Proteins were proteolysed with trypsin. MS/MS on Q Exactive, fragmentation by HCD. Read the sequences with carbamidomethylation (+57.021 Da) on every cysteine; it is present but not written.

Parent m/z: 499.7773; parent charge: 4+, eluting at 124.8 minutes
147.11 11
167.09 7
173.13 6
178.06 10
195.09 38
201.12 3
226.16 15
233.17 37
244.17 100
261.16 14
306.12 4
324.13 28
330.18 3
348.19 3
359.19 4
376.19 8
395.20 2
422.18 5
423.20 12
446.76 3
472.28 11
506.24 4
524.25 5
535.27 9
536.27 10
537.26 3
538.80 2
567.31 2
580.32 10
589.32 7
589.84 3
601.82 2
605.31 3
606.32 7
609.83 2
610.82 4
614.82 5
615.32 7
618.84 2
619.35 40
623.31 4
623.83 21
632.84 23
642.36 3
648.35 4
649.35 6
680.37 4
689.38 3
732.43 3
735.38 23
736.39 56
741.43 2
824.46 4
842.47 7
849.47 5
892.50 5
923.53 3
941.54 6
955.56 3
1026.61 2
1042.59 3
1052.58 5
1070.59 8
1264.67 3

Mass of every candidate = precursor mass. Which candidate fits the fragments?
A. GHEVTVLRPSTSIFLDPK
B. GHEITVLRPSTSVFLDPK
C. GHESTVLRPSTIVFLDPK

A

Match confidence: 99%
Fragment annotation: {"244.17": "y2", "619.35": "y5", "195.09": "b2", "324.13": "b3", "632.84": "b12 2+", "623.83": "b12-H2O 2+", "226.16": "y2-H2O", "423.20": "b4", "147.11": "y1", "472.28": "y4", "580.32": "b11-H2O 2+", "376.19": "internal-FLD", "167.09": "a2", "589.32": "b11 2+", "173.13": "internal-VT-CO", "892.50": "b8", "524.25": "b5", "359.19": "y3", "680.37": "b13-H2O 2+", "506.24": "b5-H2O", "623.31": "b6", "306.12": "b3-H2O", "689.38": "b13 2+", "446.76": "b8 2+", "605.31": "b6-H2O", "732.43": "y6", "201.12": "internal-VT", "1264.67": "b12", "538.80": "b10 2+", "395.20": "a4"}
Probably mixed in: FLSILCSR, charge 2, m/z 498.27; its peaks: b2 261.16, b3 348.19, y3 422.18, y4 535.27, y5 648.35, y6 735.38